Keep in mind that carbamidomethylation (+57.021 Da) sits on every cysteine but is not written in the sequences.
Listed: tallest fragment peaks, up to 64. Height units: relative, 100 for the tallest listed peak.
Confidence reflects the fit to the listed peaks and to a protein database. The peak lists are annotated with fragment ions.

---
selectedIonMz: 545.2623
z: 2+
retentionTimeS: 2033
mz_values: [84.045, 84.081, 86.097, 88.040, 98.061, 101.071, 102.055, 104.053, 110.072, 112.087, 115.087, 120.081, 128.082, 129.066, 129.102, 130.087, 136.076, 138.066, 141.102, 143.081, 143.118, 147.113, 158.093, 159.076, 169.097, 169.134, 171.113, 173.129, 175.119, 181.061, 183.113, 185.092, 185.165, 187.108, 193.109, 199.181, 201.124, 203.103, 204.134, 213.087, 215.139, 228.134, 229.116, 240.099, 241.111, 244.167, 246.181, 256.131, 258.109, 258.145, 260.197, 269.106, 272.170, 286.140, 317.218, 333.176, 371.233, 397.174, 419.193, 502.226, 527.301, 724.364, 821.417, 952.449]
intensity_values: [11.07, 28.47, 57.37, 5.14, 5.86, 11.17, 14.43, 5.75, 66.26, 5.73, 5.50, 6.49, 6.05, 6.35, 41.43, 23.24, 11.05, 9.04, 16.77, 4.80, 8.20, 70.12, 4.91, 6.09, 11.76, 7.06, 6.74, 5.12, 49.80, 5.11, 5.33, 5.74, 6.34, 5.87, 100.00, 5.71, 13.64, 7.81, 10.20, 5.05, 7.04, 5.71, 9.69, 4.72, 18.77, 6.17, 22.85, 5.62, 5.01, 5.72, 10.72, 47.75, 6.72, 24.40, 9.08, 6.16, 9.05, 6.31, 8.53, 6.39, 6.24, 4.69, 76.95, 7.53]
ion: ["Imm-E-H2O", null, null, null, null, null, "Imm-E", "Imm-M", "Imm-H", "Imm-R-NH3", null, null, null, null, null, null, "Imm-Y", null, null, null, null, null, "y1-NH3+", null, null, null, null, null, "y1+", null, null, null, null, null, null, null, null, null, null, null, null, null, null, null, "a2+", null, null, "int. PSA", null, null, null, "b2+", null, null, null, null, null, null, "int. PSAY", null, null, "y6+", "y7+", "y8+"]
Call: HMPSAYVER
Estimated confidence: high
Mods: none; Chemical formula: C47H72N14O14S; Calculated monoisotopic mass: 1088.5073 Da; Cleavages seen: 4 of 8; Protein's organism: Caenorhabditis elegans; Precursor neutral mass: 1088.510 Da

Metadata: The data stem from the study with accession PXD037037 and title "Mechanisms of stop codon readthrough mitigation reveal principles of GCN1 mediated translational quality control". The study covers Caenorhabditis elegans and Homo sapiens. The protein sample was treated with trypsin for digestion. How were the spectra acquired? On Q Exactive HF, using HCD.